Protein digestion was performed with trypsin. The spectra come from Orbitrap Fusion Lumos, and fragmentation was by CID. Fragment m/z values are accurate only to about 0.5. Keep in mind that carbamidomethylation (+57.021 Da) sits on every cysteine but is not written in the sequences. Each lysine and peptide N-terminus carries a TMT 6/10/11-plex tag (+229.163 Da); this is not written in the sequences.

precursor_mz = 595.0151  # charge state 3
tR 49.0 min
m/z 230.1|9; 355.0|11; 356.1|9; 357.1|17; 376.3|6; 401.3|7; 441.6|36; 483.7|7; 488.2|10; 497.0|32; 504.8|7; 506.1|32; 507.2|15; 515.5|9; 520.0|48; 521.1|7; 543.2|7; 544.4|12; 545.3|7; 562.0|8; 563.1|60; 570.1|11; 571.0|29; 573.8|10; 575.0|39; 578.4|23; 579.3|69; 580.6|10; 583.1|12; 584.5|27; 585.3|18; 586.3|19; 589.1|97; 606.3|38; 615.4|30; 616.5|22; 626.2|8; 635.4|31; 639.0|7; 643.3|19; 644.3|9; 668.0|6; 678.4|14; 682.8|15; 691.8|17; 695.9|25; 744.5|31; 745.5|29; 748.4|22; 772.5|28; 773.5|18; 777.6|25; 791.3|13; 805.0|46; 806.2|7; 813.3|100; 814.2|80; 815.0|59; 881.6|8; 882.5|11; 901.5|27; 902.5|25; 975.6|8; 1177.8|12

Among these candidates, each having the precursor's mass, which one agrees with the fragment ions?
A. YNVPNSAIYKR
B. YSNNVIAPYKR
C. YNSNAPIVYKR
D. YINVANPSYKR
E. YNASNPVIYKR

Option A. The matched b and y ions number 9 for A, 2 for B, 4 for C, 5 for D and 6 for E.

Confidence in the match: secure
What each peak is: 483.7 is y(6)^2 | 1177.8 is y(8) | 639.0 is y(9)^2 | 695.9 is y(10)^2 | 606.3 is b(3) | 975.6 is b(7) | 488.2 is b(7)^2 | 626.2 is b(9)^2 | 805.0 is b(10)^2 | 678.4 is y(3)-NH3 | 578.4 is a(3)